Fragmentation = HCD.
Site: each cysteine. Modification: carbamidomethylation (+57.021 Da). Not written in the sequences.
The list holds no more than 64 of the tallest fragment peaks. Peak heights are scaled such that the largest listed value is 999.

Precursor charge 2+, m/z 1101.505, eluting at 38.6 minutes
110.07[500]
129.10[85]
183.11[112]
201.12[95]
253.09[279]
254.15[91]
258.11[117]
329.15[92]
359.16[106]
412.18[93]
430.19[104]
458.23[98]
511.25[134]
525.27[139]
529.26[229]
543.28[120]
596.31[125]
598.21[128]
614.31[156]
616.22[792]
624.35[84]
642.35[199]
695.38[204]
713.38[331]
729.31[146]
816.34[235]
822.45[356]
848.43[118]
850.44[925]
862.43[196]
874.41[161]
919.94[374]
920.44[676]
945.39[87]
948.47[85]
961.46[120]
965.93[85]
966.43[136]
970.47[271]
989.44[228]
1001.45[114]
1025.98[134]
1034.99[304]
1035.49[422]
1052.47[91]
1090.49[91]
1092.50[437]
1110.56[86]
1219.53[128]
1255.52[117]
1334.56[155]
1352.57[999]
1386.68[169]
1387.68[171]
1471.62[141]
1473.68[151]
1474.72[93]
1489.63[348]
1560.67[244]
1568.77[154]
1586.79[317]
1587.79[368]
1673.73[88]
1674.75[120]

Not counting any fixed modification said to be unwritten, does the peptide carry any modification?
Nope.

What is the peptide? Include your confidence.
VTAGEALAHPYFESLHDTED (firm, 99%)

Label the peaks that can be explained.
110.07 (immonium H), 183.11 (b2-H2O), 201.12 (b2), 253.09 (internal HD), 254.15 (b3-H2O), 258.11 (internal AGE), 329.15 (internal AGEA), 359.16 (internal TAGE), 458.23 (b5), 511.25 (b6-H2O), 529.26 (b6), 598.21 (y5-H2O), 616.22 (y5), 642.35 (b7), 695.38 (b8-H2O), 713.38 (b8), 729.31 (y6), 816.34 (y7), 822.45 (a9), 850.44 (b9), 862.43 (b16++), 919.94 (b17++), 920.44 (b17++ isotope), 945.39 (y8), 961.46 (b18-H2O++), 965.93 (y17++), 966.43 (y17++ isotope), 970.47 (b18++), 1001.45 (y18++), 1025.98 (b19-H2O++), 1034.99 (b19++), 1035.49 (b19++ isotope), 1092.50 (precursor-H2O++), 1110.56 (b11), 1255.52 (y10), 1334.56 (y11-H2O), 1352.57 (y11), 1386.68 (b13), 1387.68 (b13 isotope), 1471.62 (y12-H2O), 1489.63 (y12), 1560.67 (y13), 1568.77 (b15-H2O), 1586.79 (b15), 1587.79 (b15 isotope)

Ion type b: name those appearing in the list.
b2, b5, b6, b7, b8, b9, b11, b13, b15, b16, b17, b18 and b19.

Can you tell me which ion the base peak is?
Assignment for m/z 1352.57: y11, i.e. the last 11 residues (PYFESLHDTED), charge 1+.

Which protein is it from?
Mitogen-activated protein kinase 12 (MAPK12, P53778), residues 300 to 319.